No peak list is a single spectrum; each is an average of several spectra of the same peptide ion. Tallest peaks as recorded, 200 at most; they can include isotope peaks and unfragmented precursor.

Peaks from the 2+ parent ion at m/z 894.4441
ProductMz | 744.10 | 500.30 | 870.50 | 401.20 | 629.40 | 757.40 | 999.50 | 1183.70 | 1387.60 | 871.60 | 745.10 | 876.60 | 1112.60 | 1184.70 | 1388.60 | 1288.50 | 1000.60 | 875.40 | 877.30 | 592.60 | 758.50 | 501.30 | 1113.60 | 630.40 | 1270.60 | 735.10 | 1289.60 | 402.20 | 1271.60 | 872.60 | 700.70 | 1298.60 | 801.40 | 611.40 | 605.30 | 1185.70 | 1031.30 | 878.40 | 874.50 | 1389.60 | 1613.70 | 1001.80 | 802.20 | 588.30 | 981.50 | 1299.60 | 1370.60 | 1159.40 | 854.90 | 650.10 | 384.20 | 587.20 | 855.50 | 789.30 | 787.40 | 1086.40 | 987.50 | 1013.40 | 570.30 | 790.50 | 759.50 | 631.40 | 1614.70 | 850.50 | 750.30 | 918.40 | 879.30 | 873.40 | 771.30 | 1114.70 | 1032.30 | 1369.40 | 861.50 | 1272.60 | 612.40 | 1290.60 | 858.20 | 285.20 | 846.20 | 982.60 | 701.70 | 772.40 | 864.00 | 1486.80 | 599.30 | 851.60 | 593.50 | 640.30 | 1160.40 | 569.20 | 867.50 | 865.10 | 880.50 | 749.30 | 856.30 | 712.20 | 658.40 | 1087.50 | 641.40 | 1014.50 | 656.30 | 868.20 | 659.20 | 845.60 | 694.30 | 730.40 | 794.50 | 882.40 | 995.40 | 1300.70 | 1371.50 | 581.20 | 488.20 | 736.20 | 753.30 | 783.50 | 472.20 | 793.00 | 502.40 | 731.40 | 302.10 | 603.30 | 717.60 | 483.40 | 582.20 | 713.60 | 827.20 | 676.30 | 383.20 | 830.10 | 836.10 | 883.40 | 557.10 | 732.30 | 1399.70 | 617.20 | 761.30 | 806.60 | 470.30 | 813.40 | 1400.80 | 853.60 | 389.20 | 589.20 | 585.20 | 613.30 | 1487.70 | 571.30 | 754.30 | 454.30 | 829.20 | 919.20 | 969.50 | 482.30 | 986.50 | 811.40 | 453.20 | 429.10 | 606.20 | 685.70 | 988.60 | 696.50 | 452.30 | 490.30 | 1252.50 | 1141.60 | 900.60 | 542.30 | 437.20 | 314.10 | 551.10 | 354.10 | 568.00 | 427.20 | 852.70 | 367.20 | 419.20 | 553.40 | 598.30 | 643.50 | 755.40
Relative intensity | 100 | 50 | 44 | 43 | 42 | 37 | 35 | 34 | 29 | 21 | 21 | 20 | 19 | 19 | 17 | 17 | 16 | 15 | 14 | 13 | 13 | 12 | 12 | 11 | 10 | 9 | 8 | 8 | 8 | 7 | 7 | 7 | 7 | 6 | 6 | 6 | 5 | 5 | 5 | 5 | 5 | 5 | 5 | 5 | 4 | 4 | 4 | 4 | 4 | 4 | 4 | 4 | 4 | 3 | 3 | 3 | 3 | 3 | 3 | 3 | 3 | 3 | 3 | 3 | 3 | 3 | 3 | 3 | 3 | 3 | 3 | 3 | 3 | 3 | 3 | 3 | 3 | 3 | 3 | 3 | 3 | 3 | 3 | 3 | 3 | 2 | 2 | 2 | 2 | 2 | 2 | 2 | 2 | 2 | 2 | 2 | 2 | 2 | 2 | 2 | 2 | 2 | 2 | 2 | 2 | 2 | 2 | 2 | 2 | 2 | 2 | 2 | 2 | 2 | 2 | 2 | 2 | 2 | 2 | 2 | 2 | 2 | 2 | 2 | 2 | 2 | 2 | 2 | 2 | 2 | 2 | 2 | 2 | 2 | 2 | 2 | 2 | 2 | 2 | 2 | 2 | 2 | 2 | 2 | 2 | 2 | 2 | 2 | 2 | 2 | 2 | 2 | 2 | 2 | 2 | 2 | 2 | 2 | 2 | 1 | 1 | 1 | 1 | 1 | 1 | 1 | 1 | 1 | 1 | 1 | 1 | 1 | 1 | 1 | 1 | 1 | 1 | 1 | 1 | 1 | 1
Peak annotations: 401.20: y3 +PER; 500.30: y4 +V; 629.40: y5 +E; 757.40: y6 +K; 870.50: y7 +L; 999.50: y8 +E; 1112.60: y9 +L; 1183.70: y10 +A; 592.60: y10 2+; 1298.60: y11 +D; 1486.80: y13 +ST; 744.10: y13 2+; 605.30: b5; 789.30: b7 +AL; 918.40: b8 +E; 1288.50: b11 +LKE; 1387.60: b12 +V; 1613.70: b14 +PE; 384.20: y3-NH3; 981.50: y8-H2O; 735.10: y13-H2O 2+; 587.20: b5-H2O; 771.30: b7-H2O; 1013.40: b9-H2O; 1270.60: b11-H2O; 1370.60: b12-NH3; 402.20: y3 13C; 501.30: y4 13C; 606.20: b5 13C; 630.40: y5 13C; 758.50: y6 13C; 871.60: y7 13C; 1000.60: y8 13C; 1014.50: b9-H2O 13C; 1113.60: y9 13C; 1184.70: y10 13C; 1289.60: b11 13C; 1299.60: y11 13C; 1371.50: b12-NH3 13C; 1388.60: b12 13C; 1487.70: y13 13C; 1614.70: b14 13C
Sequence: WDSTDALELKEVPER, high
Elemental formula: C78H122N20O28 | Monoisotopic mass: 1786.8737 Da | Explained intensity: 63% | Bond coverage: 11 of 14 | From protein: Dihydrolipoyl dehydrogenase (lpdA, P0A9P0) | Stretches of unproven order: W1-D2, S3-T4, P13-E14

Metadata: The sample is from Escherichia coli. Peptide fragmentation: CID. Fragments were measured at unit resolution, so match them within 0.5 m/z.